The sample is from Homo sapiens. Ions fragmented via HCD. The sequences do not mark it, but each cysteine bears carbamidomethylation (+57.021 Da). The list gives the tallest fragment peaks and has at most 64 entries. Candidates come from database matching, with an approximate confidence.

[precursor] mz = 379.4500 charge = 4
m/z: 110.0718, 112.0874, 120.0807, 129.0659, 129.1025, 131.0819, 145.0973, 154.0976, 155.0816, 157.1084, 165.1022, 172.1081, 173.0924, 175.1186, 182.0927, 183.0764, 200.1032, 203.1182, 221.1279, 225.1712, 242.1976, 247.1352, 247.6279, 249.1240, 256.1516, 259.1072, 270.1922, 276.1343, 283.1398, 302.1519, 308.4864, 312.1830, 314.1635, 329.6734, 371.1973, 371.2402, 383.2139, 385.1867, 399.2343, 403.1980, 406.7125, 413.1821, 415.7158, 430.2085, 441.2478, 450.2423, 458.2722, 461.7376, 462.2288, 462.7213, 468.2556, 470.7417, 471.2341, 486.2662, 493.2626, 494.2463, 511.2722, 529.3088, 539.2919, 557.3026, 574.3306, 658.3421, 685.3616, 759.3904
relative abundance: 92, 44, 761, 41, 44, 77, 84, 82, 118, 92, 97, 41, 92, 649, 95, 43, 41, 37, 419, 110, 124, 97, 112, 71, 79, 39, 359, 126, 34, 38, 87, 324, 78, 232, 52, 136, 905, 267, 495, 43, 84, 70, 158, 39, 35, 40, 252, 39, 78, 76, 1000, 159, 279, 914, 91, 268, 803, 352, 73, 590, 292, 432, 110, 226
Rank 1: RLESAQATFQAHR
Estimated probability: 0.99
Modified residues: none
Cleavages seen: 10 of 12
Protein: Arfaptin-2 (ARFIP2, P53365)
Position in protein: 257-269
Neutral mass: 1513.771 Da
Order not fixed by the main ion series: R1-L2, A11-H12
Ions assigned: immonium H = 110.0718, immonium R-NH3 = 112.0874, immonium F = 120.0807, int(AT-CO) = 145.0973, int(AT-H2O) = 155.0816, y1-H2O = 157.1084, int(AQ-CO) = 172.1081, int(AT) = 173.0924, y1 = 175.1186, int(AQ) = 200.1032, int(TF-CO) = 221.1279, a2 = 242.1976, y4-NH3^2 = 247.6279, int(TF) = 249.1240, b2 = 270.1922, int(FQ) = 276.1343, y5^2 = 329.6734, a3 = 371.2402, y3 = 383.2139, b3 = 399.2343, y7-H2O^2 = 406.7125, y7^2 = 415.7158, a4 = 458.2722, b4-H2O = 468.2556, y8-H2O^2 = 470.7417, y8-NH3^2 = 471.2341, b4 = 486.2662, y4-H2O = 493.2626, y4-NH3 = 494.2463, y4 = 511.2722, a5 = 529.3088, b5-H2O = 539.2919, b5 = 557.3026, y5 = 658.3421, b6 = 685.3616, y6 = 759.3904